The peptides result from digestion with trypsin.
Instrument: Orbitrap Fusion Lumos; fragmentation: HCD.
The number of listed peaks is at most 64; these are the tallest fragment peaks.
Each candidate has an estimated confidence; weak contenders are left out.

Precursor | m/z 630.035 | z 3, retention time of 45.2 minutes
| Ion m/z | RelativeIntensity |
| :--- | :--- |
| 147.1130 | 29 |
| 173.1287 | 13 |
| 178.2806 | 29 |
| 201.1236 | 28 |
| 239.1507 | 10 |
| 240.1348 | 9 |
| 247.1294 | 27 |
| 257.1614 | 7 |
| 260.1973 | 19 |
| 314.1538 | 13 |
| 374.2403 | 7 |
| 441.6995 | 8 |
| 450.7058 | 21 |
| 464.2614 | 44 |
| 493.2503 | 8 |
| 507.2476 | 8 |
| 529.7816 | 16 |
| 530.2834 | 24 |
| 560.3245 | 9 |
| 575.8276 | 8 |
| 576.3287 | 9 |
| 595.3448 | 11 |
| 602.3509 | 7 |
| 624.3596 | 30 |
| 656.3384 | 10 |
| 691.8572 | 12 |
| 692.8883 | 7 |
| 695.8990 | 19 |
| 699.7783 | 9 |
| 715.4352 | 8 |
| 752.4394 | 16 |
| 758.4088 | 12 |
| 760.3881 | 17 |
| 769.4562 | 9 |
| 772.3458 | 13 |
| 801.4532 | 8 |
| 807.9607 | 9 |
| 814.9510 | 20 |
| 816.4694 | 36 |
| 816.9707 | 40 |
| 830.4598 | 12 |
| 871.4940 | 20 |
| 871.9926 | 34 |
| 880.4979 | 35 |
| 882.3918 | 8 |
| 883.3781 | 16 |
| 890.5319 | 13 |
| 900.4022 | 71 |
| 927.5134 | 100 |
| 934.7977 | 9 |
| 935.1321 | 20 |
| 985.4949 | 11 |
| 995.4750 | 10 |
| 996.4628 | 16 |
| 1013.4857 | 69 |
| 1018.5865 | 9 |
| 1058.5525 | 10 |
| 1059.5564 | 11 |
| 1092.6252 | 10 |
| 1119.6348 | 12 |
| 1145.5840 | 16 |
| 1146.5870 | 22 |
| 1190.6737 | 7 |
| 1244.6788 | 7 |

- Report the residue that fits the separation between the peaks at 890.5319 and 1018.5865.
  The gap comes to 128.0546. The residue that fits is glutamine (Q), residue mass 128.0586.

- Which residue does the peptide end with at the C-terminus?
  K, lysine.

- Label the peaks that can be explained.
  147.1130 y1+ +K; 260.1973 y2+ +L; 890.5319 y7+; 1018.5865 y8+ +Q; 1119.6348 y9+ +T; 560.3245 y9++; 1190.6737 y10+ +A; 695.8990 y12++ +SL; 752.4394 y13++ +I; 816.4694 y14++ +Q; 880.4979 y15++ +Q; 257.1614 b2+ +KQ; 769.4562 b7+; 692.8883 b12++; 758.4088 b13++ +M; 814.9510 b14++ +I; 871.4940 b15++ +L; 807.9607 y14-NH3++; 871.9926 y15-NH3++; 239.1507 b2-H2O+; 240.1348 b2-NH3+; 624.3596 parent-NH3+++; 816.9707 y14++ isotope

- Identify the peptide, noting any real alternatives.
  1) KQQISLATQMVRMILK [confident, 99%]

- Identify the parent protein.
  T-complex protein 1 subunit epsilon (CCT5, P48643, Homo sapiens), residues 514 to 529; number of other genes with the same peptide: 1.

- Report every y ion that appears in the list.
  y1, y2, y7, y8, y9, y10, y12, y13, y14 and y15.

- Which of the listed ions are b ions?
  b2, b7, b12, b13, b14 and b15.

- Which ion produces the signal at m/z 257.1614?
  m/z 257.1614 represents b2+, namely the first 2 residues (KQ), charge 1+.